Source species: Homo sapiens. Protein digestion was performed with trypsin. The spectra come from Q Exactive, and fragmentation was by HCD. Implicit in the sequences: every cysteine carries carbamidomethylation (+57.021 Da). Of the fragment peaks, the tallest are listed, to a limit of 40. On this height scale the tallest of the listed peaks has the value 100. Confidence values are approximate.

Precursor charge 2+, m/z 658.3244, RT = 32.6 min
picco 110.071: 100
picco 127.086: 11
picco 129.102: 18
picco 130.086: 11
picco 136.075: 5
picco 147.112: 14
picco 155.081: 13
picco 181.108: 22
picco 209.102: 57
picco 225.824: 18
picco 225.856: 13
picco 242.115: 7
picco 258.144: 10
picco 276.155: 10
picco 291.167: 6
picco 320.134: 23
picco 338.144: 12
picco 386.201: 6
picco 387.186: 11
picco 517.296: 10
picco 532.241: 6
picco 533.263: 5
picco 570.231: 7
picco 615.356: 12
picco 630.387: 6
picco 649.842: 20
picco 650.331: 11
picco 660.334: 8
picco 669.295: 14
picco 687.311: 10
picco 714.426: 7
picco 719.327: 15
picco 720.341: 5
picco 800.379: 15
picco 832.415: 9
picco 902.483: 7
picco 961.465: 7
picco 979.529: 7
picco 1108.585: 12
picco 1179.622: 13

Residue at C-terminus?
The residue is lysine (K).

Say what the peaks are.
147.112  y1
291.167  y3
533.263  y6
719.327  y8
832.415  y9
961.465  y10
155.081  b2
242.115  b3
129.102  y1-H2O
130.086  y1-NH3
127.086  a2

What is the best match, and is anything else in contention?
GPSLELGENGASGK
Probability correct: 0.99
Could also be: none found

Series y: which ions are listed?
y1, y3, y6, y8, y9 and y10.

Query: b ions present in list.
b2 and b3.

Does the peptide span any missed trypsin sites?
None were missed.

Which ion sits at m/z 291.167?
The annotation at m/z 291.167 is y3, which stands for the last 3 residues (SGK), charge 1+.